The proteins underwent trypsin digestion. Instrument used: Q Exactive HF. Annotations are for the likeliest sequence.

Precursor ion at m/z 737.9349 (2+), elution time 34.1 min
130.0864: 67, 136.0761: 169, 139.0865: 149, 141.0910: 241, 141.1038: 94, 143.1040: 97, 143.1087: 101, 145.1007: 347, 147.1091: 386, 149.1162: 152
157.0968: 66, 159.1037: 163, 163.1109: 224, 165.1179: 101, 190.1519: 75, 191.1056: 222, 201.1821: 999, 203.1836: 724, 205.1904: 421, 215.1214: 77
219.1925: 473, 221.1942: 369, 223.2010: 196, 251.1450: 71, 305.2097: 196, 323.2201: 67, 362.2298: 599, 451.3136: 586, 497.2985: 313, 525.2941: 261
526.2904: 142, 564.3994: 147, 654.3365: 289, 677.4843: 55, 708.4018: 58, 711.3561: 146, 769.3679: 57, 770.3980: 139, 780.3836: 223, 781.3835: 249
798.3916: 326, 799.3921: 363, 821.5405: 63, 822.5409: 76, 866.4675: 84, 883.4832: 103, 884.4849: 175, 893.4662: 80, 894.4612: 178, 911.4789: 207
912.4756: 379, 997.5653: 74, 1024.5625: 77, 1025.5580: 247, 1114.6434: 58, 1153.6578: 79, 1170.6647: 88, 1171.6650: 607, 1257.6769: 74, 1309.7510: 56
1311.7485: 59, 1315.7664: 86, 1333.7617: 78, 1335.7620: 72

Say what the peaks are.
451.31 [y1] | 564.40 [y2] | 677.48 [y3] | 821.54 [y5] | 362.23 [b1] | 525.29 [b2] | 654.34 [b3] | 711.36 [b4] | 798.39 [b5] | 911.48 [b6] | 1024.56 [b7] | 780.38 [b5-H2O] | 893.47 [b6-H2O] | 497.30 [a2] | 770.40 [a5] | 883.48 [a6] | 136.08 [immonium Y] | 305.21 [tag ion]

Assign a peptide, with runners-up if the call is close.
[+304.2054]-GYEGSLIK[+304.2054]
How sure: secure
Runners-up: none close